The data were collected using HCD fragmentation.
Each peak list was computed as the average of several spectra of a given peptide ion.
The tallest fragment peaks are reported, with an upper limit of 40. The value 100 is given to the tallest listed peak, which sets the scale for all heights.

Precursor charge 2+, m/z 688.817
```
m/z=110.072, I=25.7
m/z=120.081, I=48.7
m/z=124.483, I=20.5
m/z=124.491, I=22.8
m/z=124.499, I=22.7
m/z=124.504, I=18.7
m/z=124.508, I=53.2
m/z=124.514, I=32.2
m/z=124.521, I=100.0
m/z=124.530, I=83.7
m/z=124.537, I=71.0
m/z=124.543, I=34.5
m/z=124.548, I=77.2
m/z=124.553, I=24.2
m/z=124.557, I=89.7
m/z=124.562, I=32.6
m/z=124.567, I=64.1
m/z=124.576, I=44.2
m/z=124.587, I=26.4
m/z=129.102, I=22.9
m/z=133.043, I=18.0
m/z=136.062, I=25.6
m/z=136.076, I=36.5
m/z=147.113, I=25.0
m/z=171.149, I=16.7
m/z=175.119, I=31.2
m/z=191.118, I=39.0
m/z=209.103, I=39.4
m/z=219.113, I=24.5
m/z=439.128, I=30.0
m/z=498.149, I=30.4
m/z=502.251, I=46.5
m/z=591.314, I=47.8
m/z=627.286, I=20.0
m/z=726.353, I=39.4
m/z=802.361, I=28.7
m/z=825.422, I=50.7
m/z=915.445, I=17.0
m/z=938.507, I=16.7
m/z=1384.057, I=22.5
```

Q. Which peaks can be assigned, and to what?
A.
- y1, 175.119
- y5, 627.286
- y6, 726.353
- y7, 825.422
- y8, 938.507
- b3, 439.128
- imm H, 110.072
- imm C(cam), 133.043
- imm Y, 136.076

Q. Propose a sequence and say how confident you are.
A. YDC[Carbamidomethyl]IVVDEAHR [0.99]

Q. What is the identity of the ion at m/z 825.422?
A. m/z: 825.422 | Ion: y7 | Description: the last 7 residues (VVDEAHR), charge 1+

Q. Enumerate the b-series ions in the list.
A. b3.

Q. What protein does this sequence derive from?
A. Type I restriction enzyme EcoKI endonuclease subunit (hsdR, P08956), residues 568 to 578.